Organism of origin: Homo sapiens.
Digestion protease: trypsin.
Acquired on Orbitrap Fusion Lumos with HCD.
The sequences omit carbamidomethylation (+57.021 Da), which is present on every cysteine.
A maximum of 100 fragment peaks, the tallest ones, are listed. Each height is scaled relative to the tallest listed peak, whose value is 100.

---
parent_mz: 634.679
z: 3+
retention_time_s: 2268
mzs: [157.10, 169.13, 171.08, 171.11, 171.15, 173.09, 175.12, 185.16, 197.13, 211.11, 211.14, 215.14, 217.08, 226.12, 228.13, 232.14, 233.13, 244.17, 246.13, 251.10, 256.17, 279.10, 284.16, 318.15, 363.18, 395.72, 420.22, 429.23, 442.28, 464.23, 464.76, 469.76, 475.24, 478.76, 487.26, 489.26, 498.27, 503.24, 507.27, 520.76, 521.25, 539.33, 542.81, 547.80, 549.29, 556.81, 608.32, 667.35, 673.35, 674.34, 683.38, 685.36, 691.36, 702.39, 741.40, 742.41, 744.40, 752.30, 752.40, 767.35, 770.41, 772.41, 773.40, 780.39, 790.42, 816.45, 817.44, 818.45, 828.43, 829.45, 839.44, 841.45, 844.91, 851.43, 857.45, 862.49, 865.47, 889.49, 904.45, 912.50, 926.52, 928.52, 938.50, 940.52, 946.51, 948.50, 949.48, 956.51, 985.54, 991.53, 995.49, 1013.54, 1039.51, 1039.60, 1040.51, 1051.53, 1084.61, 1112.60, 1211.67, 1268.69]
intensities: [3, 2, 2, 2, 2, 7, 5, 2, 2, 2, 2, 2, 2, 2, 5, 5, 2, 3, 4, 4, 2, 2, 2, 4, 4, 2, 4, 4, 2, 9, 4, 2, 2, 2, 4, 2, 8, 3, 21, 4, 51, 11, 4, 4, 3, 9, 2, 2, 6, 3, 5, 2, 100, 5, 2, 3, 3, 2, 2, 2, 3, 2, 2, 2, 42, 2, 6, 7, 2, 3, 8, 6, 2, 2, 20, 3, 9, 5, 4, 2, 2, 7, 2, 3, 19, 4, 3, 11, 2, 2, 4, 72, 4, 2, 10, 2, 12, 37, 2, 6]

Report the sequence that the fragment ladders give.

Precursor (3+) at m/z 634.679: neutral mass 1901.015 Da.

y fragments, read from the C-terminus, starting with one water and one proton (19.018):
y1 175.12: +156.10 = R
y2 232.14: +57.02 = G
y3 363.18: +131.04 = M
y4 464.23: +101.05 = T
y5 521.25: +57.02 = G
y7 691.36: +170.11 = tentatively A + V, or G + L/I, order unknown
y8 790.42: +99.06 = V
y9 889.49: +99.07 = V
y10 946.51: +57.02 = G
Delta (MH+ - last y): 955.51 = residues left unassigned

b series from the N-terminal end, starting value H+ (1.007):
b2 173.09: +172.08 = tentatively A + T, order unknown
b? 487.26: +314.17 = tentatively K + W, order unknown
b? 683.38: +196.12 = tentatively P + V, order unknown
b? 770.41: +87.03 = S
b? 857.45: +87.04 = S
b? 956.51: +99.06 = V
b? 1013.54: +57.03 = G
b? 1112.60: +99.06 = V
b? 1211.67: +99.07 = V
b? 1268.69: +57.02 = G

Given the precursor mass, the b ion at 1268.69 and the y ion at 521.25 break bonds that are 113.09 apart: L/I

These singly charged ions give only part of the sequence: (172.08 Da)(314.17 Da)(196.12 Da)SSVGVVGLGTMGR. Each L may be isoleucine.

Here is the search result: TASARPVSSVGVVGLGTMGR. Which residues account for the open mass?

TA weighs 172.085, for the gap of 172.08.
SAR weighs 314.170, for the gap of 314.17.
PV weighs 196.121, for the gap of 196.12.
The whole peptide comes to 1901.015 Da, against 1901.015 measured.

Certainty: firm
Fragment assignments: 157.10 -> internal VG, 169.13 -> internal PV-CO, 171.11 -> internal GL, 173.09 -> b2, 175.12 -> y1, 197.13 -> internal PV, 228.13 -> internal GLG, 232.14 -> y2, 256.17 -> internal VGV, 284.16 -> internal PVS, 363.18 -> y3, 395.72 -> y8^2, 420.22 -> b9-H2O^2, 429.23 -> b9^2, 464.23 -> y4, 469.76 -> b10-H2O^2, 478.76 -> b10^2, 487.26 -> b5, 498.27 -> b11-H2O^2, 503.24 -> y5-H2O, 507.27 -> b11^2, 521.25 -> y5, 547.80 -> b12-H2O^2, 556.81 -> b12^2, 673.35 -> y7-H2O, 674.34 -> y7-NH3, 683.38 -> b7, 691.36 -> y7, 770.41 -> b8, 772.41 -> y8-H2O, 773.40 -> y8-NH3, 790.42 -> y8, 829.45 -> a9, 839.44 -> b9-H2O, 857.45 -> b9, 865.47 -> y18^2, 889.49 -> y9, 928.52 -> a10, 938.50 -> b10-H2O, 946.51 -> y10, 956.51 -> b10, 985.54 -> a11, 1013.54 -> b11, 1084.61 -> a12, 1112.60 -> b12, 1211.67 -> b13, 1268.69 -> b14